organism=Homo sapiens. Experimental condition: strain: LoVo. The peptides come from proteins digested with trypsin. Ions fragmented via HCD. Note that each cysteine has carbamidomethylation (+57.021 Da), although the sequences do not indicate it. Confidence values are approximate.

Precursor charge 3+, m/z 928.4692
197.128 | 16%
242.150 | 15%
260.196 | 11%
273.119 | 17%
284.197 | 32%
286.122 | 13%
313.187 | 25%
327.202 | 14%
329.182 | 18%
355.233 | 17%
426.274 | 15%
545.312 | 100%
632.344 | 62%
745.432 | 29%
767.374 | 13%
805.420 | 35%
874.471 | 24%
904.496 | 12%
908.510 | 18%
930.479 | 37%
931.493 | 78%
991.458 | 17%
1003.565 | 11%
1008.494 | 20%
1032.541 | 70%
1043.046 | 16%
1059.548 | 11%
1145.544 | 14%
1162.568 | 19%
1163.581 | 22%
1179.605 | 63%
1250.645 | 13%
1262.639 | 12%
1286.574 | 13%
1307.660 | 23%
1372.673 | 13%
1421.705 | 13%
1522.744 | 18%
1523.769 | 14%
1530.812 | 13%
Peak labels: {"260.196": "y_2", "545.312": "y_5", "632.344": "y_6", "745.432": "y_7", "874.471": "y_8", "931.493": "y_9", "1032.541": "y_10", "1179.605": "y_11", "1250.645": "y_12", "1307.660": "y_13", "1421.705": "y_14", "1522.744": "y_15", "284.197": "b_3", "355.233": "b_4", "426.274": "b_5", "991.458": "b_9", "1162.568": "b_10", "767.374": "b_14²⁺", "1145.544": "b_10-NH3", "242.150": "AVA internal", "273.119": "TNG internal", "286.122": "PGM internal", "313.187": "AVAA internal", "1163.581": "b_10 13C"}
First choice: IAVAAQNCYK[Carbamyl]VTNGAFTGEISPGMIK
Est. probability: 65%
Close rivals: [Carbamyl]-IAVAAQNCYKVTNGAFTGEISPGMIK (confidence 35%)
Protein: Triosephosphate isomerase (TPI1, P60174)
Organism: Homo sapiens
Measured neutral mass: 2782.386 Da